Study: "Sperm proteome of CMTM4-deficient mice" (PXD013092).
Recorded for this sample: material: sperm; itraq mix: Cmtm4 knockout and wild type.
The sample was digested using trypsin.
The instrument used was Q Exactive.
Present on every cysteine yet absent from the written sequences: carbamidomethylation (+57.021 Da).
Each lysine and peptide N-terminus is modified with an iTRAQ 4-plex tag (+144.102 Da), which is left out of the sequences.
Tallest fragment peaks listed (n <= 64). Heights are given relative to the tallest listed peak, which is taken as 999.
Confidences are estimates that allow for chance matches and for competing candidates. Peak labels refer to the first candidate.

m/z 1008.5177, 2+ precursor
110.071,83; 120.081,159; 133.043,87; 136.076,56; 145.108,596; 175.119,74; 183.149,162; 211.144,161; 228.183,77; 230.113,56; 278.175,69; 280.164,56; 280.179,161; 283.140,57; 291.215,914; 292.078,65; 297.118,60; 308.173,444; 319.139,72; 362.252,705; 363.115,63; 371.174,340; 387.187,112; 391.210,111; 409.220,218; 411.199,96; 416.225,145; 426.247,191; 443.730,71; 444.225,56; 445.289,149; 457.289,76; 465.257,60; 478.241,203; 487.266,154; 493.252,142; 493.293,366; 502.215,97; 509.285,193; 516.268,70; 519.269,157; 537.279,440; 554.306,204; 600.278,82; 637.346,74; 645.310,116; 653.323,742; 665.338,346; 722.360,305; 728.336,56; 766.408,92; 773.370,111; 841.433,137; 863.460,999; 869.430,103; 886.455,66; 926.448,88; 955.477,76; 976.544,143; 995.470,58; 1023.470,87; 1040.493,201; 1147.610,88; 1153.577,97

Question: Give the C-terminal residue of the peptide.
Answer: The residue is lysine (K).

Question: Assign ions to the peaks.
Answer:
- 120.081: immonium F
- 133.043: immonium C(cam)
- 136.076: immonium Y
- 145.108: tag ion
- 183.149: internal LP-CO
- 211.144: internal LP
- 230.113: internal TQ
- 280.179: a1
- 291.215: y1
- 292.078: internal CM
- 308.173: b1
- 319.139: internal FGN
- 362.252: y2
- 363.115: internal CMA
- 371.174: internal PIC
- 391.210: b2-H2O
- 409.220: b2
- 493.293: y3
- 502.215: internal PICM
- 509.285: a3
- 519.269: b3-H2O
- 537.279: b3
- 637.346: a4
- 653.323: y4
- 665.338: b4
- 722.360: b5
- 766.408: y5
- 841.433: a6
- 863.460: y6
- 869.430: b6
- 926.448: b7
- 976.544: y7
- 1023.470: b8-NH3
- 1040.493: b8
- 1147.610: y9
- 1153.577: b9

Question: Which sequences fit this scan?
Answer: YTQQGFGNLPICMAK (confidence 99%)